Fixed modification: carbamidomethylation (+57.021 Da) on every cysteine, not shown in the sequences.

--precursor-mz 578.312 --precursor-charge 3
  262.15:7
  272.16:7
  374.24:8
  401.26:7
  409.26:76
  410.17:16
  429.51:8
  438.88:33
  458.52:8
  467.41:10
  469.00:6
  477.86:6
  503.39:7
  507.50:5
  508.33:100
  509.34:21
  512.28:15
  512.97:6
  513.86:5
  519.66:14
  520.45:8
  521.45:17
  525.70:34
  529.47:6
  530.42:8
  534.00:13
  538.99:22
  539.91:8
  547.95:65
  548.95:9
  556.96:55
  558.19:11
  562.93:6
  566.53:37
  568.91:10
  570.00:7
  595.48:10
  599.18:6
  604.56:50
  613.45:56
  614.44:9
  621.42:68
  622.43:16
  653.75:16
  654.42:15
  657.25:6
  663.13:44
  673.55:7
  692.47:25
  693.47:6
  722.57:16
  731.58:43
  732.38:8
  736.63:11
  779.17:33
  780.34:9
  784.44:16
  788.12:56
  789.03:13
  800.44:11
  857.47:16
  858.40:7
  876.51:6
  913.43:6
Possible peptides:
#1 SAIERQDGPSALVFSR (0.99)
Monoisotopic mass: 1731.8904 Da
Share of listed intensity explained: 67%
Bonds covered: 11 of 15
Measured neutral mass: 1731.914 Da
Order taken from the database: S1-A2, R5-D7, S15-R16
Annotation: {"262.15": "y2", "409.26": "y3", "508.33": "y4", "621.42": "y5", "692.47": "y6", "876.51": "y8", "438.88": "y8++", "467.41": "y9++", "731.58": "y13++", "788.12": "y14++", "525.70": "y14+++", "272.16": "b3", "401.26": "b4", "800.44": "b7", "857.47": "b8", "477.86": "b9++", "521.45": "b10++", "556.96": "b11++", "613.45": "b12++", "663.13": "b13++", "736.63": "b14++", "722.57": "y13-H2O++", "512.28": "b10-H2O++", "547.95": "b11-H2O++", "410.17": "y3 13C", "509.34": "y4 13C", "622.43": "y5 13C", "693.47": "y6 13C", "858.40": "b8 13C"}

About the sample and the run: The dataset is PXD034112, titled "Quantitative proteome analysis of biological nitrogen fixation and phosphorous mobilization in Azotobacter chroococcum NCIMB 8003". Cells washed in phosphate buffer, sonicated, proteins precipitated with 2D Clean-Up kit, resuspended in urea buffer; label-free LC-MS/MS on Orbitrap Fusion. Recorded for this sample: organism: Azotobacter chroococcum; strain: NCIMB 8003; material: cells. Enzyme used for proteolysis: trypsin. Run on Orbitrap Fusion, fragmented with CID. Expect fragment mass errors of up to 0.5 m/z.